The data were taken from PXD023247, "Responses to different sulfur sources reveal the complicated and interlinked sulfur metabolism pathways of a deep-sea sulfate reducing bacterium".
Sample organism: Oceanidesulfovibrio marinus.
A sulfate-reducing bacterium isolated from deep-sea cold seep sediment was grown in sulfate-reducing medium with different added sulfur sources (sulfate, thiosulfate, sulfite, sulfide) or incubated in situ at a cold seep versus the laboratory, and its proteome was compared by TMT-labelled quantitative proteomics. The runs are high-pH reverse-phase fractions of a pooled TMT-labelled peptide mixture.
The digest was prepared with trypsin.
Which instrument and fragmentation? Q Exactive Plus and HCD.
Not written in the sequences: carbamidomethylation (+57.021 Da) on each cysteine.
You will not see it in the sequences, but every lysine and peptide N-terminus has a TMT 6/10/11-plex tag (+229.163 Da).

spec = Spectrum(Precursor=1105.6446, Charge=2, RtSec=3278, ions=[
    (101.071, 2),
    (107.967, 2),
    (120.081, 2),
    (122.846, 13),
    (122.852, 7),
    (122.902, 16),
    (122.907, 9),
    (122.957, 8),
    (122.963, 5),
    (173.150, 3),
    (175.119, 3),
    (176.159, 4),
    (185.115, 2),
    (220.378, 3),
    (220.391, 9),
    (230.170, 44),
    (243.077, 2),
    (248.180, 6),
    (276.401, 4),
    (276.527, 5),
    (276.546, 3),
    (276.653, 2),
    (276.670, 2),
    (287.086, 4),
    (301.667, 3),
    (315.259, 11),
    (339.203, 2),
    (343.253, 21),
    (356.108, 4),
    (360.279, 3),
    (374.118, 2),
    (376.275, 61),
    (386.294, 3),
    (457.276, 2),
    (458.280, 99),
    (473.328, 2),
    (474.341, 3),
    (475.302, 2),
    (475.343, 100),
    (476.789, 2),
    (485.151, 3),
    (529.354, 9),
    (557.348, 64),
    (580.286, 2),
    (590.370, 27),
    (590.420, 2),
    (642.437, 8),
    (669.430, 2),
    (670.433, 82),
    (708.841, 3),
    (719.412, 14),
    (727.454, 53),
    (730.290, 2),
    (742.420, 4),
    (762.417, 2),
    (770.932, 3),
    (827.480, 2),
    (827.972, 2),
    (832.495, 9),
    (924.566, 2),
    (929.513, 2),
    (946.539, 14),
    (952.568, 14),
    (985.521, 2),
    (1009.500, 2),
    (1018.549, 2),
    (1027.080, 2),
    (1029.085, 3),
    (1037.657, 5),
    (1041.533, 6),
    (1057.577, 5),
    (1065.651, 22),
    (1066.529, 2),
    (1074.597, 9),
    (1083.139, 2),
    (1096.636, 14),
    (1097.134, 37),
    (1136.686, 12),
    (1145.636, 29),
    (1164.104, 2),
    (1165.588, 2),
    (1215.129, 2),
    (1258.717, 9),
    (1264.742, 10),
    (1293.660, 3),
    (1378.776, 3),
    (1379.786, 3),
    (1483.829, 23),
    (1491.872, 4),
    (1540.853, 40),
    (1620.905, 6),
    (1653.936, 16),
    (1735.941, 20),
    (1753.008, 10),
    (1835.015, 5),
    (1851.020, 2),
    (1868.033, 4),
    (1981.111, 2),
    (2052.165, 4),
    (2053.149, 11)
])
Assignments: 475.34 (y2); 458.28 (b2); 670.43 (b4); 557.35 (b3); 376.28 (y1); 727.45 (b5); 230.17 (cleaved tag); 1540.85 (y12); 1097.13 (prec-NH3 2+); 1145.64 (y8); 590.37 (y3); 1483.83 (y11); 1065.65 (b8); 343.25 (b1); 1735.94 (b14); 1653.94 (y13); 952.57 (b7); 946.54 (y6); 1096.64 (prec-H2O 2+); 719.41 (y4); 1136.69 (b9); 315.26 (a1); 1264.74 (b10); 1753.01 (y14); 1074.60 (y7); 1258.72 (y9); 832.50 (y5); 529.35 (a3); 642.44 (a4); 1620.91 (b13); 1057.58 (y7-NH3); 1835.02 (b15); 1037.66 (a8); 742.42 (y11 2+); 1868.03 (y15); 1491.87 (b12); 1379.79 (b11 isotope); 770.93 (y12 2+); 1378.78 (b11); 762.42 (y12-NH3 2+); 339.20 (internal PQI); 924.57 (a7); 101.07 (imm Q); 929.51 (y6-NH3)
Possible identities:
1) LDVLGPQIAQNLEDVK - 99%
Mods: only the fixed ones
Formula: C93[13C]8H170N22[15N]2O30
Monoisotopic mass: 2209.2724 Da
Explained intensity: 81%
Cleavages seen: 14 of 15
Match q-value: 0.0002
Neutral mass: 2209.275 Da
Order not shown by the fragments: P6-Q7